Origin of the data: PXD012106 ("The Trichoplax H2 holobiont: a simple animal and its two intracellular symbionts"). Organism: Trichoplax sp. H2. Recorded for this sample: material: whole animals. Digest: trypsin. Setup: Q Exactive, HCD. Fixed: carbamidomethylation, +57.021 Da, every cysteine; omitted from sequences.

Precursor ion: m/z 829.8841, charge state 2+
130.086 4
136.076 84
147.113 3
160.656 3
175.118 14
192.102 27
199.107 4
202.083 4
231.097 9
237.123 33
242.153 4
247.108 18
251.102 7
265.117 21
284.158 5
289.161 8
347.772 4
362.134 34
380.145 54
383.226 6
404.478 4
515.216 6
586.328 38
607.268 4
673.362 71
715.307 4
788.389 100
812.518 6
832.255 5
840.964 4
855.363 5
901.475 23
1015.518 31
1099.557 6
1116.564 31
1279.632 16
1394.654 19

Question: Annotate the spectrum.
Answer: [(175.118, "y1 +R"), (289.161, "y2 +N"), (586.328, "y5 +PTV"), (673.362, "y6 +S"), (788.389, "y7 +D"), (901.475, "y8 +I"), (1015.518, "y9 +N"), (1116.564, "y10 +T"), (1279.632, "y11 +Y"), (1394.654, "y12 +D"), (265.117, "b2 +YT"), (380.145, "b3 +D"), (247.108, "b2-H2O"), (362.134, "b3-H2O"), (237.123, "a2"), (199.107, "internal-PT"), (136.076, "immonium Y")]

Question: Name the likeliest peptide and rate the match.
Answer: YTDYTNIDSPTVNR
Reliability: 0.99
Competing matches: nothing close

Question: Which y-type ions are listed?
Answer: y1, y2, y5, y6, y7, y8, y9, y10, y11 and y12.

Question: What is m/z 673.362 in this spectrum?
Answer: The peak at m/z 673.362 comes from y6, that is, the last 6 residues (SPTVNR), charge 1+.

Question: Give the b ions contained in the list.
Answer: b2 and b3.